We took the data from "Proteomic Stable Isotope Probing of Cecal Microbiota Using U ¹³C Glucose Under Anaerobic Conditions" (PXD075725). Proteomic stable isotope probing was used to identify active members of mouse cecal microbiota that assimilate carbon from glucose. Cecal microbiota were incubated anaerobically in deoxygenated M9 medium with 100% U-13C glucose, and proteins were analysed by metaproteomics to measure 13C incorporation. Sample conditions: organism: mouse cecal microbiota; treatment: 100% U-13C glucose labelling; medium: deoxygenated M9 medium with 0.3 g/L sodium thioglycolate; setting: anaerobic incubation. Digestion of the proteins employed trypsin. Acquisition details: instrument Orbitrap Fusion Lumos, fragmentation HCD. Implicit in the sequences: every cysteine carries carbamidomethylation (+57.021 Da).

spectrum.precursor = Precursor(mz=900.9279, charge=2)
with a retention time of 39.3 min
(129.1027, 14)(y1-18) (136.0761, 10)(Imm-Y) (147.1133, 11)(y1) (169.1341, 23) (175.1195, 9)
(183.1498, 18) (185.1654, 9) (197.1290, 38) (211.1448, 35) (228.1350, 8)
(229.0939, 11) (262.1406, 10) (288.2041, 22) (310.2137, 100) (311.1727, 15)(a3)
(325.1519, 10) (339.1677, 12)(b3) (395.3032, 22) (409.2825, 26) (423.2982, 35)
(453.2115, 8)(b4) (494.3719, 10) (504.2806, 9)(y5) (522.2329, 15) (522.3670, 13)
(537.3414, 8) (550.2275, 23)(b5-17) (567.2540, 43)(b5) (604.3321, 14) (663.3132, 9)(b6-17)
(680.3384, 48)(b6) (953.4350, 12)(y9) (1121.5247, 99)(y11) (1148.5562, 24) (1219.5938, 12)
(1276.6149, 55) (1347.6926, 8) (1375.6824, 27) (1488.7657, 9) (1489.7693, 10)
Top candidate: [Gln->pyro-Glu]-QNINNLPAGNDYSQAAK (probable, 90%)
Mods: cyclisation to pyroglutamate on the N-terminus
Chemical formula: C76H117N23O28
Theoretical neutral mass: 1799.8438 Da
Precursor error: -1.4 ppm
Cleavages seen: 7 of 16
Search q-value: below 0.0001
Apparently also in the isolation window: IPVIVGAGSNNTATQLDK/2 at m/z 899.49, with b2 at 211.1448, y2 at 262.1406, b3 at 310.2137, b4 at 423.2982, b5 at 522.3670, y5 at 604.3321, y11 at 1148.5562, y12 at 1219.5938, y13 at 1276.6149, y14 at 1375.6824, y15 at 1488.7657